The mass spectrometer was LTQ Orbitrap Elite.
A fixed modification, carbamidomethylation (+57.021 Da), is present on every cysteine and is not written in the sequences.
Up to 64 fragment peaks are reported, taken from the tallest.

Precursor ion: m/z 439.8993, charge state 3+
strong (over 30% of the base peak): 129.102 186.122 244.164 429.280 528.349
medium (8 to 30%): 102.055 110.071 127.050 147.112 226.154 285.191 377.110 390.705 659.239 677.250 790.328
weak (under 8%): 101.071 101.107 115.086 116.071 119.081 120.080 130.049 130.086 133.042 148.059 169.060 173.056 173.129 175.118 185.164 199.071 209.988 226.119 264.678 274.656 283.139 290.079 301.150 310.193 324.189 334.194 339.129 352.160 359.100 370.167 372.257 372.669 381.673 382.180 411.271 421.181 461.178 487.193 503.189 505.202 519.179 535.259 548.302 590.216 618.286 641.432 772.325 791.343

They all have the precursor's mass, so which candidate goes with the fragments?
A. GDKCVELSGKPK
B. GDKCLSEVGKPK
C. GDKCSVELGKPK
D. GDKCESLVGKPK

The peptide is GDKCESLVGKPK (D).

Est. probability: 99%
Peak labels:
101.11,imm(K)
102.06,imm(E)
129.10,y1-H2O
130.09,y1-NH3
133.04,imm(C(cam))
147.11,y1
173.06,b2
186.12,internal GK
226.15,y2-H2O
244.16,y2
264.68,y5²⁺
283.14,b3-H2O
285.19,internal VGK
290.08,internal CE
301.15,b3
339.13,b6²⁺
359.10,internal CES-H2O
372.26,y3
377.11,internal CES
411.27,y4-H2O
429.28,y4
461.18,b4
505.20,internal KCES
528.35,y5
590.22,b5
641.43,y6
659.24,b6-H2O
677.25,b6
772.33,b7-H2O
790.33,b7
791.34,b7 M+1